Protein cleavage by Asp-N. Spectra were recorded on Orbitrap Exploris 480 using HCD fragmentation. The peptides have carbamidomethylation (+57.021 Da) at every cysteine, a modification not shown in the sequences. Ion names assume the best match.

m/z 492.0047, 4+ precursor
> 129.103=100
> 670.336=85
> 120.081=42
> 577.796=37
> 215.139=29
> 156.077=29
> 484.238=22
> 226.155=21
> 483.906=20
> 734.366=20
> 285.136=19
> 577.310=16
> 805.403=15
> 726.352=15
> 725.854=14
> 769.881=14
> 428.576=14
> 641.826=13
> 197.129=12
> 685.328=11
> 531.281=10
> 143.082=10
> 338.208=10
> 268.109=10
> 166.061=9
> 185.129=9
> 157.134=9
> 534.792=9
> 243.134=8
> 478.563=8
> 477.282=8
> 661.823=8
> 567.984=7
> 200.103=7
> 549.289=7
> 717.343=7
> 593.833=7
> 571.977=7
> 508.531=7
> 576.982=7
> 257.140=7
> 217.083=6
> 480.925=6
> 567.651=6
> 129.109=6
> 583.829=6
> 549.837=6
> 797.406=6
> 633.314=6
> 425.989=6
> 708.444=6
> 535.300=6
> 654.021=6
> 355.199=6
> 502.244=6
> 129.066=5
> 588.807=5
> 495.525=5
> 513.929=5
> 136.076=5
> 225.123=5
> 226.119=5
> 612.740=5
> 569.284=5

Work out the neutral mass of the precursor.
Mass (neutral) 1963.990 Da, computed as (m/z − 1.00728) × 4.

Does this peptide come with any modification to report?
Negative.

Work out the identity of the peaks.
670.336,y13²⁺
577.796,y11²⁺
215.139,a2
734.366,y14²⁺
805.403,y16²⁺
726.352,y14-NH3²⁺+i
725.854,y14-NH3²⁺
769.881,y15²⁺
641.826,y12²⁺
338.208,b3-H2O
243.134,b2
661.823,y13-NH3²⁺
549.289,y10²⁺
797.406,y7
633.314,y12-NH3²⁺
136.076,Y immonium
225.123,b2-H2O
569.284,y11-NH3²⁺

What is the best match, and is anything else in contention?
{"ELLAAQGQGSGRGPHARPY": "99%"}

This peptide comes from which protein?
La-related protein 1-like (LOC113508673, A0A7E5X2W4), residues 1190 to 1208.

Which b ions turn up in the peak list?
b2.

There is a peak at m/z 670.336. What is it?
The ion at m/z 670.336 is y13²⁺, corresponding to the last 13 residues (GQGSGRGPHARPY), charge 2+.

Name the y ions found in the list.
y7, y10, y11, y12, y13, y14, y15 and y16.